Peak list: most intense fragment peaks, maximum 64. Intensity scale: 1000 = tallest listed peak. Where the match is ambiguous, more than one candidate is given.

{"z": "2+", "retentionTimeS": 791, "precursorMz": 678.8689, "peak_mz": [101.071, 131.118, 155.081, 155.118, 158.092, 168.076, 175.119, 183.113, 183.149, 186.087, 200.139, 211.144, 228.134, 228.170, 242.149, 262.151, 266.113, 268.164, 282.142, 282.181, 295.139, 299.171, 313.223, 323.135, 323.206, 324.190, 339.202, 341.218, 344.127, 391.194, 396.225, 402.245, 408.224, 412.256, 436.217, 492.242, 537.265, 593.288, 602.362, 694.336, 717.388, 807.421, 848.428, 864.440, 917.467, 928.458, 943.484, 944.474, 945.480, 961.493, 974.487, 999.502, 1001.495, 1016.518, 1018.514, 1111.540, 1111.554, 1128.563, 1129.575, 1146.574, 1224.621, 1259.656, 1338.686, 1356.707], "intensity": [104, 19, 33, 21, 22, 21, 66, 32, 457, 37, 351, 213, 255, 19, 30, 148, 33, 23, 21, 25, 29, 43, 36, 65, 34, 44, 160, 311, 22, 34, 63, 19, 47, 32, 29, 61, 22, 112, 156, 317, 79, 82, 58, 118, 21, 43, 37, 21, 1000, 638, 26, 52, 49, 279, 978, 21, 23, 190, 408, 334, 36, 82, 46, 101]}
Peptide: NLLAPMDTVLNR
Match confidence: 99%
Modified residues: none
Molecular formula: C58H101N17O18S
Theoretical neutral mass: 1355.7231 Da
Mass error: +0.1 ppm
Intensity explained: 34%
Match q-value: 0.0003
Assignments:
158.092,y1-17
175.119,y1
200.139,a2
228.134,b2
282.181,internal LAP
313.223,a3
323.206,b3-18
324.190,b3-17
341.218,b3
344.127,internal PMD
402.245,y3
412.256,b4
602.362,y5
717.388,y6
848.428,y7
928.458,y8-17
945.480,y8
1016.518,y9

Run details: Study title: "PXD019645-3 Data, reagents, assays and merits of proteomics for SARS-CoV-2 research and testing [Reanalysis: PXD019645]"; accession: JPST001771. Sample conditions: material: cells. Protein cleavage by trypsin. The measurements were made on Orbitrap Fusion Lumos.